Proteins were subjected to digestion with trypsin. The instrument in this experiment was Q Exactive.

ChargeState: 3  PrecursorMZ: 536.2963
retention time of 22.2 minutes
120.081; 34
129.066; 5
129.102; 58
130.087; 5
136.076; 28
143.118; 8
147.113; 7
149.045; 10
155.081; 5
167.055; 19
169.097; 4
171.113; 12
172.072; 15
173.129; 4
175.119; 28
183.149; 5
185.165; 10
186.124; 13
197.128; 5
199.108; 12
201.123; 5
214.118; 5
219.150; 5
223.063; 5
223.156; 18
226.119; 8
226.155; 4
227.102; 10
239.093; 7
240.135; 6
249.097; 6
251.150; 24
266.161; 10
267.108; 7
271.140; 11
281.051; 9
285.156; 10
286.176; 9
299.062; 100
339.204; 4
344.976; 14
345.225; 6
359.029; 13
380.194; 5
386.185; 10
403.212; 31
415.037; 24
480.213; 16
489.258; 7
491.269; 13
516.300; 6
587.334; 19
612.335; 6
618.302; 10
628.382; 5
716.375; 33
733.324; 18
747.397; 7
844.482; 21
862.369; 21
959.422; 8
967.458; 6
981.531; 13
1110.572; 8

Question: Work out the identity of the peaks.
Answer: y1 +R = 175.119 | y3 +PM = 403.212 | y4 +I = 516.300 | y5 +A = 587.334 | y6 +E = 716.375 | y8 +HK = 981.531 | y8^2 = 491.269 | y9 +E = 1110.572 | y10^2 +L = 612.335 | y13^2 +GNV = 747.397 | b2 +LG = 171.113 | b3 +N = 285.156 | y3-NH3 = 386.185 | a2 = 143.118 | int. GNV = 271.140 | int. LEH = 380.194

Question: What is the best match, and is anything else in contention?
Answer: LGNVLEHKEAIPMR
Reliability: 99%
Competing matches: nothing close

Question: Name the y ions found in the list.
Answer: y1, y3, y4, y5, y6, y8, y9, y10 and y13.

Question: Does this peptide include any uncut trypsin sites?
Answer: Uncut after K8; total 1.

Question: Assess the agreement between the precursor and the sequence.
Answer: The m/z calculates to 536.2960, so the error is +0.6 ppm.

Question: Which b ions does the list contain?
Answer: b2 and b3.